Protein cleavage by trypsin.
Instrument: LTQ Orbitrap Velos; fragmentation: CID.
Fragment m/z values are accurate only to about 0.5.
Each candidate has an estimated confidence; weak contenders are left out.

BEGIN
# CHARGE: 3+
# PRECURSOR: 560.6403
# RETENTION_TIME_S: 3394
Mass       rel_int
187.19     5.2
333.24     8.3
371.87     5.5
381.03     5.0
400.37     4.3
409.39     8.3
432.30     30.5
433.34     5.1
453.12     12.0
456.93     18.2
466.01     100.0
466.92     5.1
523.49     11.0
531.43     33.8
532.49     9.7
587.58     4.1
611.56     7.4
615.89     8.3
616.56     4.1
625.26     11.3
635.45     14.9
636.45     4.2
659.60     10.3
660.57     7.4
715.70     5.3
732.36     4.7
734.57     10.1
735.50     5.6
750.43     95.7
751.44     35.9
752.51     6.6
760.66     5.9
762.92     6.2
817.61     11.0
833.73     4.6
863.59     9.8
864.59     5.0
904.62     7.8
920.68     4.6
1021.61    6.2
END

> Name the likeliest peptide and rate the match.
RLSYDDIGTKVVGTR
How sure: confident

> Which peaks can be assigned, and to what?
333.24 y3 | 371.87 y7-18^2+ | 381.03 y7^2+ | 400.37 y8-18^2+ | 409.39 y8^2+ | 432.30 y4 or b7^2+ | 456.93 y9-18^2+ | 466.01 y9^2+ | 523.49 y10^2+ | 531.43 y5 | 532.49 y5 isotope | 615.89 b11-18^2+ | 625.26 b11^2+ | 635.45 b5 | 636.45 b5 isotope | 659.60 y6 | 732.36 b6-18 | 750.43 b6 | 751.44 b6 isotope | 760.66 y7 | 817.61 y8 | 863.59 b7 | 864.59 b7 isotope | 920.68 b8 | 1021.61 b9

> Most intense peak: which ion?
The signal at m/z 466.01 is annotated y9^2+: the last 9 residues (IGTKVVGTR), charge 2+.

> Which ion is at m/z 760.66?
At m/z 760.66: y7, corresponding to the last 7 residues (TKVVGTR), charge 1+.

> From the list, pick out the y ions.
y3, y5, y6, y7, y8, y9 and y10.

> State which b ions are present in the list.
b5, b6, b7, b8, b9 and b11.